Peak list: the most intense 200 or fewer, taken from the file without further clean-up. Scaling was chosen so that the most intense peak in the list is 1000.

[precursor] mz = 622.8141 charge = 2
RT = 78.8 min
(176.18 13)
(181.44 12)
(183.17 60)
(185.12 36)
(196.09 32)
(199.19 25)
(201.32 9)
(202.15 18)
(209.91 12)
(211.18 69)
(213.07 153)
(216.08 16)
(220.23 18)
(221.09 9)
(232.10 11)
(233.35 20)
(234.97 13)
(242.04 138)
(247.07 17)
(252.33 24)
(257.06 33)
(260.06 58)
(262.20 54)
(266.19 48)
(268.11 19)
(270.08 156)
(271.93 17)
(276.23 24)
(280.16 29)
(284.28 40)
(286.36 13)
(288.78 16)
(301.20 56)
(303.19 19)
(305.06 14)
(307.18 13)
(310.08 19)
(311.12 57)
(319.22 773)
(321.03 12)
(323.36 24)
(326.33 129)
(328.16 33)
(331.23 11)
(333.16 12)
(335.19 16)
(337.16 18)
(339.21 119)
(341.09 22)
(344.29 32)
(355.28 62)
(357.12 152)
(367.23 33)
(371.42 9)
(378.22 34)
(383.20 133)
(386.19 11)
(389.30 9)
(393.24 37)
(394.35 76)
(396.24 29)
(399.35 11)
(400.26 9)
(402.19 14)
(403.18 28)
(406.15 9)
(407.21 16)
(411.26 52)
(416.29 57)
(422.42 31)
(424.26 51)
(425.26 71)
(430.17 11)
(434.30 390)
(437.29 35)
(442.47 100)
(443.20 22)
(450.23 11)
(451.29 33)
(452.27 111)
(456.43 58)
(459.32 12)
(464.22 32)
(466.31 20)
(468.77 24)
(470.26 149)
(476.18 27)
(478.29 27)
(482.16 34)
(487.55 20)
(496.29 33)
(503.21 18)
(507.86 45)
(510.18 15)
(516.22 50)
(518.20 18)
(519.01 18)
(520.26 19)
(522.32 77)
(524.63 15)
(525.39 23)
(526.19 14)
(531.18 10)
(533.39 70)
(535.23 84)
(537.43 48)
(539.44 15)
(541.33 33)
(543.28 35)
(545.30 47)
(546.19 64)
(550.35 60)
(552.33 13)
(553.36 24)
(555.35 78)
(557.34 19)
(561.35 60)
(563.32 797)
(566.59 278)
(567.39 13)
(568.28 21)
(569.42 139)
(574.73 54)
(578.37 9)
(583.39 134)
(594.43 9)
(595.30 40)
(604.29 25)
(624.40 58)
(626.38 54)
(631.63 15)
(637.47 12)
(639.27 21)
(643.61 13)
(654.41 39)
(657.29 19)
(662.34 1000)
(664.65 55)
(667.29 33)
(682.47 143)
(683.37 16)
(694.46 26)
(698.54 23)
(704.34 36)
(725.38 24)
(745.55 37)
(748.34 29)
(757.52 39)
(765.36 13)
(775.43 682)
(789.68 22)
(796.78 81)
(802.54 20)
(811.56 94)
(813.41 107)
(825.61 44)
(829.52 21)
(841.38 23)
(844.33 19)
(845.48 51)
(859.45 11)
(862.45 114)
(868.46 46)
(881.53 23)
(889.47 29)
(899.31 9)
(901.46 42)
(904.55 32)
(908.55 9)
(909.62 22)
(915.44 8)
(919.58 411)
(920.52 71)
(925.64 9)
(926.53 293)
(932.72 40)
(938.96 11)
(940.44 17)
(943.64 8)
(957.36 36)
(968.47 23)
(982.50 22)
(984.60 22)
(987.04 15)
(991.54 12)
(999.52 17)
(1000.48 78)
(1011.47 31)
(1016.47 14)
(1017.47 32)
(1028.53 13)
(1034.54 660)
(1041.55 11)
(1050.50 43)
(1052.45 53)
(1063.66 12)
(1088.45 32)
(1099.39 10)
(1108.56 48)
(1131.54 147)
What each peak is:
| m/z | ion |
|---|---|
| 183.17 | a2 |
| 211.18 | b2 |
| 262.20 | y2 |
| 301.20 | y3-H2O |
| 319.22 | y3 |
| 326.33 | b3 |
| 355.28 | a4 |
| 383.20 | b4 |
| 416.29 | y4-H2O |
| 434.30 | y4 |
| 452.27 | b5-H2O |
| 470.26 | b5 |
| 545.30 | y5-H2O |
| 563.32 | y5 |
| 566.59 | y11^2 |
| 583.39 | b6 |
| 662.34 | y6 |
| 682.47 | b7 |
| 683.37 | b7+i |
| 775.43 | y7 |
| 811.56 | b8 |
| 845.48 | y8-NH3 |
| 862.45 | y8 |
| 901.46 | y9-H2O |
| 919.58 | y9 |
| 920.52 | y9+i |
| 926.53 | b9 |
| 1017.47 | y10-NH3 |
| 1034.54 | y10 |
| 1131.54 | y11 |
Ranking: {"LPDGSLVEDGSR": "near certain"}
Mods: none; Error: +7.4 ppm; Cleavages seen: 10 of 11; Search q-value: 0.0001; Neutral mass: 1243.614 Da

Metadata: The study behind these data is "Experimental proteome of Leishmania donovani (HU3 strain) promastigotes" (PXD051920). The material is from Leishmania donovani. Experimental condition: strain: HU3; material: promastigote cells; time: mid-logarithmic growth phase; medium: RPMI with 10% fetal bovine serum and hemin. Digestion protease: trypsin. The spectra were recorded on LTQ Orbitrap Velos. Expect fragment mass errors of up to 0.5 m/z.